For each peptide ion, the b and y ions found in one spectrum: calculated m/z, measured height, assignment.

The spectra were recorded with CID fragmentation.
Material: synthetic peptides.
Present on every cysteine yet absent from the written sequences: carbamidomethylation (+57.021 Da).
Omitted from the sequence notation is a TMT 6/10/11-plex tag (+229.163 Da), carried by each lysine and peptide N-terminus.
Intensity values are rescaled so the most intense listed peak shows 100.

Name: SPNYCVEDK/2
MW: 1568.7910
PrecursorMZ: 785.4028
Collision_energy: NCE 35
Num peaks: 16
317.202 28 b1
376.276 81 y1
491.303 23 y2
528.298 6 b3
620.345 20 y3
627.305 17 y8 2+
691.361 11 b4
719.414 14 y4
851.392 10 b5
879.444 21 y5
950.460 10 b6
1042.508 16 y6
1079.503 23 b7
1156.551 5 y7
1194.530 100 b8
1253.603 79 y8

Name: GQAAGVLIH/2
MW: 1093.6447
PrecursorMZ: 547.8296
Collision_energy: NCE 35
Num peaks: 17
156.077 39 y1
269.161 54 y2
269.671 25 y5 2+
287.192 2 b1
382.245 27 y3
404.737 1 y8 2+
415.250 17 b2
481.313 4 y4
486.287 9 b3
538.335 6 y5
557.324 11 b4
609.372 3 y6
614.346 31 b5
680.409 2 y7
713.414 96 b6
826.498 100 b7
939.582 91 b8

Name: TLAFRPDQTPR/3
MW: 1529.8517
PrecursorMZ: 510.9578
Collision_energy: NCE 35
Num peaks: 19
175.119 7 y1
272.172 9 y2
331.218 10 b1
357.182 13 y6 2+
373.219 4 y3
409.758 52 b5 2+
435.233 1 y7 2+
444.302 30 b2
458.284 8 b6 2+
501.278 100 y4
515.339 97 b3
544.286 7 y9 2+
579.827 26 b8 2+
600.828 16 y10 2+
616.305 34 y5
630.351 27 b9 2+
662.407 24 b4
678.877 17 b10 2+
713.358 68 y6

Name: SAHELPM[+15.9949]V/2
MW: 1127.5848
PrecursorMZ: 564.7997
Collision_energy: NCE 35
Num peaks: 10
265.122 3 y2
327.674 2 b4 2+
362.174 71 y3
384.216 5 b5 2+
432.742 7 b6 2+
475.258 6 y4
506.260 23 b7 2+
525.298 6 b3
654.341 13 b4
767.425 100 b5

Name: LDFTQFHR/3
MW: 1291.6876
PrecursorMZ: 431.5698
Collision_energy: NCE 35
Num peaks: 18
156.593 2 y2 2+
175.119 13 y1
230.127 11 y3 2+
294.156 11 y4 2+
312.178 25 y2
343.254 2 b1
344.680 60 y5 2+
418.214 51 y6 2+
458.281 74 b2
459.246 100 y3
559.795 12 b7 2+
587.305 45 y4
605.350 55 b3
688.353 15 y5
706.397 16 b4
834.456 11 b5
835.421 5 y6
981.524 3 b6

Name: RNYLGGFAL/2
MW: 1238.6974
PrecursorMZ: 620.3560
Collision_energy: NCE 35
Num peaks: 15
203.139 3 y2
386.271 3 b1
388.734 5 b4 2+
417.245 5 b5 2+
445.756 24 b6 2+
500.314 3 b2
519.290 100 b7 2+
554.809 74 b8 2+
577.334 1 y6
663.378 4 b3
776.462 8 b4
833.483 4 b5
890.505 11 b6
1037.573 12 b7
1108.610 4 b8

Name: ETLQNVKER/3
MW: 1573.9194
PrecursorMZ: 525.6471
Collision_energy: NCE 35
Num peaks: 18
175.119 10 y1
304.162 1 y2
331.213 3 y3 2+
359.213 6 b1
380.748 4 y4 2+
437.769 5 y5 2+
460.260 10 b2
501.798 4 y6 2+
558.340 4 y7 2+
573.345 12 b3
608.864 18 y8 2+
636.390 25 b7 2+
661.419 2 y3
701.403 100 b4
760.488 2 y4
815.446 7 b5
874.531 2 y5
914.514 2 b6

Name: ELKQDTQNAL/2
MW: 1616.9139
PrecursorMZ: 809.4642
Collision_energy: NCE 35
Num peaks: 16
359.213 4 b1
472.297 3 b2
536.824 54 b5 2+
546.288 3 y5
587.348 6 b6 2+
651.377 26 b7 2+
661.315 2 y6
708.398 62 b8 2+
743.917 100 b9 2+
829.555 4 b3
957.613 2 b4
1072.640 15 b5
1146.632 4 y8
1173.688 3 b6
1259.716 5 y9
1301.747 3 b7

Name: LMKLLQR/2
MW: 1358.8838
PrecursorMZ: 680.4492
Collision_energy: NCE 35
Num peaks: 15
303.178 6 y2
343.254 24 b1
416.262 22 y3
443.805 7 y5 2+
472.822 24 b4 2+
474.295 18 b2
509.326 15 y6 2+
529.346 63 y4
593.393 100 b6 2+
831.553 22 b3
886.604 24 y5
944.637 19 b4
1017.644 47 y6
1057.721 23 b5
1185.779 69 b6